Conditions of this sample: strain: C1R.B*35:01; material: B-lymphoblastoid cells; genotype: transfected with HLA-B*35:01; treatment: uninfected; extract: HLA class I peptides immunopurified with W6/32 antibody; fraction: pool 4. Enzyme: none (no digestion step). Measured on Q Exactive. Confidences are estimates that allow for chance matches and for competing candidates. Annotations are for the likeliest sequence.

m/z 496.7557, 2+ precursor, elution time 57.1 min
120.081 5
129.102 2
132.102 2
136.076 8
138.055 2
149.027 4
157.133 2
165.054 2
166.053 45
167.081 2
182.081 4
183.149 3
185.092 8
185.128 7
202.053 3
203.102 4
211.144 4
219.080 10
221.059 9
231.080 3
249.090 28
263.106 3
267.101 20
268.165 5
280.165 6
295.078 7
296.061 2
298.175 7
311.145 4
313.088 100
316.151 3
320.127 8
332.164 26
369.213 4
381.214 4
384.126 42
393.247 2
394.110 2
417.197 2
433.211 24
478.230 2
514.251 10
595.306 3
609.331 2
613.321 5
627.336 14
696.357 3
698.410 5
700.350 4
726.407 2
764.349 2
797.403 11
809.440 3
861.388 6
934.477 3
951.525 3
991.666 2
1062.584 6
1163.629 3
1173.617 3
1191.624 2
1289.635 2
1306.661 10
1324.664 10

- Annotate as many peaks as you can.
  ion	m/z
y1	166.05
a2	183.15
y2-CH4SO	203.10
b2	211.14
y2-H2O	249.09
y2	267.10
b3-H2O	280.17
b3	298.18
internal TDV	316.15
b4-H2O	393.25
y4-CH4SO	417.20
internal PSITD	514.25
internal PSITDV	613.32
b6	627.34
a7	698.41
b7	726.41
y7-H2O	764.35
b8-H2O	809.44

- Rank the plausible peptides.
  LPSITDVTM(ox) (prob. 0.99)